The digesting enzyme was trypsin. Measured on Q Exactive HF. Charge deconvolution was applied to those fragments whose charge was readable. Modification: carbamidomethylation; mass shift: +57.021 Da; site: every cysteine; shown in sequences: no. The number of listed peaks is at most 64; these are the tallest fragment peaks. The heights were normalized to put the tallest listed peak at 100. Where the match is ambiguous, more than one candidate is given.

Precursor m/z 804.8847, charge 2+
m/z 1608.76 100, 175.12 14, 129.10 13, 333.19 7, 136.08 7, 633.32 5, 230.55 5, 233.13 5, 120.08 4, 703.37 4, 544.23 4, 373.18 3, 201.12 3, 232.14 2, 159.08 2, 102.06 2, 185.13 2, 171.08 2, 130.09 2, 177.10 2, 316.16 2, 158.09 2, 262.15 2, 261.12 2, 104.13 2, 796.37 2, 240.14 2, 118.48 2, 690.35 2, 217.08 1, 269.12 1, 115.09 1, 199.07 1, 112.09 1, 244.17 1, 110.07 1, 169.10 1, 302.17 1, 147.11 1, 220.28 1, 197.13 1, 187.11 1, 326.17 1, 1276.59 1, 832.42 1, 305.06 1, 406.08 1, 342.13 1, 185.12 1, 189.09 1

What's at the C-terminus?
The residue is arginine (R).

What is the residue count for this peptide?
Number of residues: 13.

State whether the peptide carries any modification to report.
None to report.

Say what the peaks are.
imm E = 102.06, imm R-NH3 = 112.09, imm F = 120.08, y1-NH3 = 158.09, y1 = 175.12, a2 = 189.09, b2-H2O = 199.07, b2 = 217.08, y3-NH3 = 316.16, y3 = 333.19, b3 = 373.18, y6 = 703.37, parent-NH3++ = 796.37, y7 = 832.42, b10 = 1276.59, parent = 1608.76

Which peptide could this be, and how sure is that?
SEREFQEQLESAR
Estimated probability: 99%

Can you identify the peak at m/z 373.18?
The peak at m/z 373.18 is the ion b3, which here means the first 3 residues (SER), charge 1+.

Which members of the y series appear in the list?
y1, y3, y6 and y7.

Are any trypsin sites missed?
Yes, 1: after R3.